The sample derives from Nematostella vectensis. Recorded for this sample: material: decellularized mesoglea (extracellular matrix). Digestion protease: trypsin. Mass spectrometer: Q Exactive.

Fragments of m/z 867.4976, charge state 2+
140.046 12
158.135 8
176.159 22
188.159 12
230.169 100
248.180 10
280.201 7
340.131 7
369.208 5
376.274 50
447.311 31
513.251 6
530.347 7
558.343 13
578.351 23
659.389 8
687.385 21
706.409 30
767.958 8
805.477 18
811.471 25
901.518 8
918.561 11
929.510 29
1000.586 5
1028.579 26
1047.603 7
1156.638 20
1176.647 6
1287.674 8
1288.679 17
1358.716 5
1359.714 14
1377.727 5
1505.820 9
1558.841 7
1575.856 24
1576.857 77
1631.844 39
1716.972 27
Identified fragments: 376.274 y1 +K[+229.1629]; 447.311 y2 +A; 578.351 y3 +M; 706.409 y4 +Q; 805.477 y5 +V; 918.561 y6 +L; 1047.603 y7 +E; 1176.647 y8 +E; 558.343 b3 +[+42.0106]-ASK[+229.1629]; 687.385 b4 +E; 929.510 b6 +EL; 1028.579 b7 +V; 1156.638 b8 +Q; 1287.674 b9 +M; 1358.716 b10 +A; 530.347 a3; 659.389 a4; 901.518 a6; 1000.586 a7; 230.169 cleaved tag
Plausible peptides: {"[+42.0106]-ASK[+229.1629]EELVQMAK[+229.1629]": "very high"}
Mods: acetylation on the N-terminus, a TMT 6/10/11-plex tag on K3 and a TMT 6/10/11-plex tag on K11
Monoisotopic mass: 1732.9799 Da
Mass error: +0.4 ppm
Matched intensity: 55%
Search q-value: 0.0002
Protein match: 14-3-3 domain-containing protein (NEMVEDRAFT_v1g184113, A7S0E0)
Residues: 2-12
Neutral mass: 1732.981 Da
Residues whose order the peaks leave open: A1-K3